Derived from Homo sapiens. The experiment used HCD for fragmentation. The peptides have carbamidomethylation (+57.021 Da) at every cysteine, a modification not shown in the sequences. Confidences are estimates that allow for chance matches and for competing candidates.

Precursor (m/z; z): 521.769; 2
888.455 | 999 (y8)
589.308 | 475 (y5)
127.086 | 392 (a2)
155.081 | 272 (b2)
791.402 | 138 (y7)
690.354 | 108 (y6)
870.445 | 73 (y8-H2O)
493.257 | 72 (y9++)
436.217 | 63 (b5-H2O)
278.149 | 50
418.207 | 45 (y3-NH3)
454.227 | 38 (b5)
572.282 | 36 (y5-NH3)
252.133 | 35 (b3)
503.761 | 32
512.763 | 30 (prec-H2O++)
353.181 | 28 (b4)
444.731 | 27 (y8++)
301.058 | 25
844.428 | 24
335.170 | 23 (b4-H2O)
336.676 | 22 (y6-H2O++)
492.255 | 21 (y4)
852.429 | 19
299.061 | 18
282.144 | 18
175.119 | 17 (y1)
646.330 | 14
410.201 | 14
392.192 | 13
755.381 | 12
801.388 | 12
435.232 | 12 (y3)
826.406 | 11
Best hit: GPPTTPGPYR
Confidence: 99%
Runners-up: none
Chemical formula: C47H71N13O14; Intensity explained: 92%; Bonds covered: 8 of 9; Protein: DNA-3-methyladenine glycosylase (MPG, P29372); Protein positions: 63-72; Measured neutral mass: 1041.523 Da